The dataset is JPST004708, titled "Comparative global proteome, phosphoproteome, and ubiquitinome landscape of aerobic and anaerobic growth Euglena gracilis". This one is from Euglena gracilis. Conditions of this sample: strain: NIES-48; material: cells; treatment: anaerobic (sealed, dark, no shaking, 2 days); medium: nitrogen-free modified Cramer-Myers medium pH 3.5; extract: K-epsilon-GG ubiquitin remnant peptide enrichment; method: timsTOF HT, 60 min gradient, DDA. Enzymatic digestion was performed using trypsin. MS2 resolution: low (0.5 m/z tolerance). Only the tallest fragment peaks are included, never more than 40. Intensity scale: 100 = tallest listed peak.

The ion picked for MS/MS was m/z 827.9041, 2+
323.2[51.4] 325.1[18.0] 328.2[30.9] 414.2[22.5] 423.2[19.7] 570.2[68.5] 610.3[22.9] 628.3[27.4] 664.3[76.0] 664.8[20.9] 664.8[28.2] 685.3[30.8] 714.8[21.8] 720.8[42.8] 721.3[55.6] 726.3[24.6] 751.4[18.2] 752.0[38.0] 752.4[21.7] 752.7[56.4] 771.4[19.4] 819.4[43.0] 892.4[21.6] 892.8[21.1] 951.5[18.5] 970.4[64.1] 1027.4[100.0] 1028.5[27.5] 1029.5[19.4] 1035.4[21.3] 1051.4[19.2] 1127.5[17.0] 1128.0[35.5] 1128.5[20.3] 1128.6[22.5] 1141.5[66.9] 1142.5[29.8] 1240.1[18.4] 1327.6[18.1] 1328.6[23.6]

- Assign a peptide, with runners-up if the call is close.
  TIIWNGPM[+15.9949]GVFEM[+15.9949]K
ID confidence: secure
Other possibilities: -

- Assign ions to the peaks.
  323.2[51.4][unassigned] 325.1[18.0][unassigned] 328.2[30.9][b3] 414.2[22.5][unassigned] 423.2[19.7][y3] 570.2[68.5][y4] 610.3[22.9][b5-H2O] 628.3[27.4][b5] 664.3[76.0][y11++] 664.8[20.9][unassigned] 664.8[28.2][unassigned] 685.3[30.8][b6] 714.8[21.8][unassigned] 720.8[42.8][unassigned] 721.3[55.6][y12++] 726.3[24.6][y6] 751.4[18.2][unassigned] 752.0[38.0][unassigned] 752.4[21.7][unassigned] 752.7[56.4][unassigned] 771.4[19.4][unassigned] 819.4[43.0][unassigned] 892.4[21.6][unassigned] 892.8[21.1][unassigned] 951.5[18.5][unassigned] 970.4[64.1][y8] 1027.4[100.0][y9] 1028.5[27.5][y9 iso1] 1029.5[19.4][unassigned] 1035.4[21.3][unassigned] 1051.4[19.2][unassigned] 1127.5[17.0][unassigned] 1128.0[35.5][unassigned] 1128.5[20.3][unassigned] 1128.6[22.5][unassigned] 1141.5[66.9][y10] 1142.5[29.8][y10 iso1] 1240.1[18.4][unassigned] 1327.6[18.1][y11] 1328.6[23.6][unassigned]

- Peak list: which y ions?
  y3, y4, y6, y8, y9, y10, y11 and y12.

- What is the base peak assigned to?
  Assignment for m/z 1027.4: y9, i.e. the last 9 residues (GPMGVFEMK), charge 1+.